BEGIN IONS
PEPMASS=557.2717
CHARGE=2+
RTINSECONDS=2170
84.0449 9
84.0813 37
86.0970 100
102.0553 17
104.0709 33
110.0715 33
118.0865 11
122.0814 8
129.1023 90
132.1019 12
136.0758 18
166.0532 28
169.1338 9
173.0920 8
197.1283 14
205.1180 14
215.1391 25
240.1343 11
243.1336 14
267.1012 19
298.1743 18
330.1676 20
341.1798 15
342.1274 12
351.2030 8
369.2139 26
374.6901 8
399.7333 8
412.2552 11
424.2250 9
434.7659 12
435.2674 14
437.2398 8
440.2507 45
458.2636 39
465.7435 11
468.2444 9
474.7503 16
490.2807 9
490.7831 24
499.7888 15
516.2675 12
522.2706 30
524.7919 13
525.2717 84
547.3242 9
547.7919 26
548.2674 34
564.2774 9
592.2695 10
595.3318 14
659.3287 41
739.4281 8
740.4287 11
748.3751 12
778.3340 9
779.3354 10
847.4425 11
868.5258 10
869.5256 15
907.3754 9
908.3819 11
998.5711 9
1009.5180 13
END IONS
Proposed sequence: (-17.03)-QETLHRVTM(+15.99) [99%]
Modified residues: cyclisation to pyroglutamate on the N-terminus and oxidation on M9 | Molecular formula: C46H76N14O16S | Monoisotopic mass: 1112.5284 Da | Error: +0.4 ppm | Cleavages seen: 6 of 8 | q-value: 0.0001 | Protein: Dynein axonemal heavy chain 17 (DNAH17, Q9UFH2) | Location: 2702-2710 | Taxon: Homo sapiens | Observed mass: 1112.529 Da | Stretches of unproven order: Q1-T3
Marked peaks:
84.04 a1
86.10 imm(L/I)
102.06 imm(E)
110.07 imm(H)
166.05 y1
267.10 y2
330.17 y5^2+
342.13 b3
374.69 b6^2+
424.23 b7^2+
465.74 b8-H2O^2+
474.75 b8^2+
522.27 y4
525.27 precursor-CH4SO^2+
548.27 precursor-H2O^2+
564.28 a5
592.27 b5
595.33 y5-CH4SO
659.33 y5
748.38 b6
847.44 b7

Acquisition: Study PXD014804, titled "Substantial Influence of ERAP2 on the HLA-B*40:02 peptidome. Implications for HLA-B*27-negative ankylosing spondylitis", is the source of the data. This one is from Homo sapiens. Experimental condition: strain: HMy2.C1R transfected with HLA-B*40:02; material: B lymphoblastoid cells; extract: HLA class I-bound peptides (W6/32 immunoaffinity, acid elution). Undigested sample; no protease applied. Fragmentation was carried out by HCD, with Q Exactive as the instrument.